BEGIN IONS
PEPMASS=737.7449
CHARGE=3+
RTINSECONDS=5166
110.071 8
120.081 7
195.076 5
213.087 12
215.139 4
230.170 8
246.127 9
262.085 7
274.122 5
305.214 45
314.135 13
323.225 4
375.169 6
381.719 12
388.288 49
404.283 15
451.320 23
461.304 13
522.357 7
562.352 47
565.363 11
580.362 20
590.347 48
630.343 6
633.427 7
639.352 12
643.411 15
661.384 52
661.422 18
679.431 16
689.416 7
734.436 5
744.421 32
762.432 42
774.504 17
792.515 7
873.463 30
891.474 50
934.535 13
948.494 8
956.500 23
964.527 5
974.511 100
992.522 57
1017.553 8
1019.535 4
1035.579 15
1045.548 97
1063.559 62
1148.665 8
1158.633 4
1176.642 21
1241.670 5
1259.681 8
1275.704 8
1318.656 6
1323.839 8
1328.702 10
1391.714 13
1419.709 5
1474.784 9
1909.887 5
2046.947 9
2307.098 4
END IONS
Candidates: {"[TMTpro]-VGEATETALT[Dehydrated]C[Carbamidomethyl]LVEK[TMTpro]": 0.50, "[TMTpro]-VGEATETALTC[Carbamidomethyl]LVE[Dehydrated]K[TMTpro]": 0.25}
These differ only in where the modification sits.
Peak identities, assuming the first: b7-18 974.51; b8-18 1045.55; b8 1063.56; b7 992.52; b4 661.38; b6 891.47; b3 590.35; a3 562.35; intact tag 305.21; b5 762.43; b5-18 744.42; b6-18 873.46; y1 451.32; b9 1176.64; y2 580.36; y3-18 661.42; y4-18 774.50; y3 679.43; y6 1035.58; b1 404.28; b2 461.30; y5-18 934.54; a11 1391.71; internal C[Carbamidomethyl]L-28 246.13; b10 1259.68; y7 1148.67; y4 792.52; b11 1419.71; a7 964.53; internal C[Carbamidomethyl]L 274.12; b10-18 1241.67; a5 734.44; b9-18 1158.63

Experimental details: The origin of the sample is Rattus norvegicus. The sample: material: hippocampus; time: young adult (8 weeks old at start); tmt mix: ethanol gavage and water gavage rats; fraction: 24. Digest: trypsin. Spectra were acquired on Q Exactive HF.